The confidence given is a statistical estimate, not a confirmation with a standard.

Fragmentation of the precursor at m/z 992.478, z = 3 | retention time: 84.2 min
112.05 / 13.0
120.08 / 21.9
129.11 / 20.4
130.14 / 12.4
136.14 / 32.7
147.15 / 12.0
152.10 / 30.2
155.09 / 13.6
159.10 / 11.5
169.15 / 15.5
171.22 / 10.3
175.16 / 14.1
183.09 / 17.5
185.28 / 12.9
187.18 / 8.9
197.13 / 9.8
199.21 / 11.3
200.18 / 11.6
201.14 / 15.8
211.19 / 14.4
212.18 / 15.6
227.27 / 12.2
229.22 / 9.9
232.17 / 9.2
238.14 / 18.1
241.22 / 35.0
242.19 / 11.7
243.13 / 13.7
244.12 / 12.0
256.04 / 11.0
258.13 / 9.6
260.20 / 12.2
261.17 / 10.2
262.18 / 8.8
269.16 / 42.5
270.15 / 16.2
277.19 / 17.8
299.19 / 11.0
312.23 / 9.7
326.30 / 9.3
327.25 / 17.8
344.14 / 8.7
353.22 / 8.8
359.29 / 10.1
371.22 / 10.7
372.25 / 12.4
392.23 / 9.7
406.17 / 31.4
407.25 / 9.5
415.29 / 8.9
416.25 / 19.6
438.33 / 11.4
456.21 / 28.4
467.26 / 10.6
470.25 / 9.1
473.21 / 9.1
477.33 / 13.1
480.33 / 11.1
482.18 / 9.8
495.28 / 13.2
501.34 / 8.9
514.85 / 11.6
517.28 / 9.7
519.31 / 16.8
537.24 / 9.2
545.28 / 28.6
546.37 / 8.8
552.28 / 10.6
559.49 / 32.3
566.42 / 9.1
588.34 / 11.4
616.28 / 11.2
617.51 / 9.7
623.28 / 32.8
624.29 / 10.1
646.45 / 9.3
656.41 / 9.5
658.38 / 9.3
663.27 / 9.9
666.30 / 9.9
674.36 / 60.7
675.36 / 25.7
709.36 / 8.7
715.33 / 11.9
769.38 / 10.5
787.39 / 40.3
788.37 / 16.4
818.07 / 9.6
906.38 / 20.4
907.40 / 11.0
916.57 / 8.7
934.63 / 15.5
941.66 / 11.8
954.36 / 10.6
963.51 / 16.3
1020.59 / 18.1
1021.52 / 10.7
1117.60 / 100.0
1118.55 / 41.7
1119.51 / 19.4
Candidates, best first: {"[Delta:H(2)C(2)]-EIFEELFPLPSAAEC[Carbamidomethyl]VPGGPSVAC[Carbamidomethyl]SSAK": 0.90}
Share of listed intensity explained: 42%; Source protein: Asparagine synthetase B [glutamine-hydrolyzing] (asnB, P22106); Stretches of unproven order: E1-I2, F7-L9, P10-V16, P20-V22, S25-A27
Peak labels:
147.15  y1
392.23  y4
552.28  y5
623.28  y6
906.38  y9
963.51  y10
1020.59  y11
1117.60  y12
559.49  y12^2
916.57  y19^2
269.16  b2
416.25  b3
545.28  b4
674.36  b5
787.39  b6
129.11  y1-H2O
200.18  y2-H2O
201.14  y2-NH3
769.38  b6-H2O
241.22  a2
120.08  imm. F
546.37  b4 M+1
624.29  y6 M+1
675.36  b5 M+1
788.37  b6 M+1
907.40  y9 M+1
1118.55  y12 M+1

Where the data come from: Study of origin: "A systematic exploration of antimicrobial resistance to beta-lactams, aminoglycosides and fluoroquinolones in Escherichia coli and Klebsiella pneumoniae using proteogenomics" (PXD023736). This one is from Escherichia coli. Experimental condition: material: cell pellet; medium: Mueller-Hinton II broth; time: overnight culture. The proteins underwent trypsin digestion. Measured on Orbitrap Fusion Lumos (HCD). MS2 resolution: low (0.5 m/z tolerance).